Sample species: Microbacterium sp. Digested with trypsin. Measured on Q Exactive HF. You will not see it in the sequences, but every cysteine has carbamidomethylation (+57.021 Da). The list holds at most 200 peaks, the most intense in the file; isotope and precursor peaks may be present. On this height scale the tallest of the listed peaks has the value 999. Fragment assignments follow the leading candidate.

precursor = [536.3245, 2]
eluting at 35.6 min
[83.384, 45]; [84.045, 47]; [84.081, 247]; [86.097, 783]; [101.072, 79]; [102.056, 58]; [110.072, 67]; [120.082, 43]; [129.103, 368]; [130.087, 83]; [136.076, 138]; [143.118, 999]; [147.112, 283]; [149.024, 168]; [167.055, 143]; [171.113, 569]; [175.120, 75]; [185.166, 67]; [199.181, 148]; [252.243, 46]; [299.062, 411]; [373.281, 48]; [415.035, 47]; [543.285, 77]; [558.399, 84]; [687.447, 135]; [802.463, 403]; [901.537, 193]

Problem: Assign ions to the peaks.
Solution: y(1)+ (147.112), y(3)+ (373.281), y(5)+ (558.399), y(6)+ (687.447), y(7)+ (802.463), y(8)+ (901.537), b(2)+ (171.113), y(1)-H2O+ (129.103), y(1)-NH3+ (130.087), a(2)+ (143.118), imm. E-H2O (84.045), imm. K-NH3 (84.081), imm. L/I (86.097), imm. E (102.056)

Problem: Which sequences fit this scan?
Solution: GLVDEGKLIK
Reliability: 0.99

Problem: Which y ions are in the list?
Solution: y1, y3, y5, y6, y7 and y8.